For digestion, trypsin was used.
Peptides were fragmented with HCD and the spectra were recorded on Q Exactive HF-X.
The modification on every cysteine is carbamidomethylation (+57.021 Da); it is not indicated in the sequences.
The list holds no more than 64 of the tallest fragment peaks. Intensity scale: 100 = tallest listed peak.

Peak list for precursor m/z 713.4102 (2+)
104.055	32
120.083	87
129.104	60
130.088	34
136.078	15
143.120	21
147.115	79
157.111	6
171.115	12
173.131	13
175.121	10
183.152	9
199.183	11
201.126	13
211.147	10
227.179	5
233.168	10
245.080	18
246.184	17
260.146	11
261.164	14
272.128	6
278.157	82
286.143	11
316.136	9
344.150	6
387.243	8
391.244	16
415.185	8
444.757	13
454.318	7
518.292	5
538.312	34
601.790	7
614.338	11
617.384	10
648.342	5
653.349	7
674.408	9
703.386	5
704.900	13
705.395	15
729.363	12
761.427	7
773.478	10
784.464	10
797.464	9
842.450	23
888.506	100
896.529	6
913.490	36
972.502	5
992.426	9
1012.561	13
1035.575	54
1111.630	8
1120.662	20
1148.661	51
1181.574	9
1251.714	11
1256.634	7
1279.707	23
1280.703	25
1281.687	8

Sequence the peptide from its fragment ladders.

Taking the precursor at m/z 713.4102 with its charge of 2+, we get a neutral mass of 1424.806 Da.

From the C-terminus, the y series, with water plus one proton (19.018) as its origin:
y1 147.115: +128.097 = K
y2 278.157: +131.042 = M
y3 391.244: +113.087 = L/I
y4 538.312: +147.068 = F
y? 972.502: +434.190 = residues not identified by this step
From: last y ion; to: whole peptide (MH+); difference: 453.31 = residues not identified by this step

From a start of one proton (1.007), the b ions read from the N-terminal end:
b? 454.318: +453.311 = residues not identified by this step
b? 617.384: +163.066 = Y
b? 674.408: +57.024 = G
b? 773.478: +99.070 = V
b? 888.506: +115.028 = D
b? 1035.575: +147.069 = F
b? 1148.661: +113.086 = L/I
b? 1279.707: +131.046 = M
Interval from the last b ion to the full peptide (MH+ less H2O): 128.10 = K

So far the sequence reads [453.311]YGVDFLMK, with masses in place of the unread parts. Mass does not tell L from I, so L stands for either.

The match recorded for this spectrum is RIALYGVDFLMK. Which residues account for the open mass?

453.311 Da is RIAL, whose residues add up to 453.306.
The peptide's calculated mass is 1424.785 Da.

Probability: 99%
Peaks accounted for: 147.115 -> y1 | 278.157 -> y2 | 391.244 -> y3 | 538.312 -> y4 | 972.502 -> y8 | 454.318 -> b4 | 617.384 -> b5 | 674.408 -> b6 | 773.478 -> b7 | 387.243 -> b7²⁺ | 888.506 -> b8 | 444.757 -> b8²⁺ | 1035.575 -> b9 | 518.292 -> b9²⁺ | 1148.661 -> b10 | 1279.707 -> b11 | 129.104 -> y1-H2O | 130.088 -> y1-NH3 | 260.146 -> y2-H2O | 1120.662 -> a10 | 1251.714 -> a11 | 704.900 -> precursor-NH3²⁺ | 233.168 -> int. FL-CO | 261.164 -> int. FL | 272.128 -> int. GVD | 104.055 -> M immonium | 120.083 -> F immonium | 136.078 -> Y immonium | 705.395 -> precursor-NH3²⁺ M+1 | 1280.703 -> b11 M+1
Probable co-eluting peptide: GIDEVALDYIYR/2 at m/z 713.88, with 171.115 -> b2 | 175.121 -> y1 | 286.143 -> b3 | 415.185 -> b4 | 614.338 -> y4 | 729.363 -> y5 | 842.450 -> y6 | 913.490 -> y7 | 1012.561 -> y8 | 1256.634 -> y10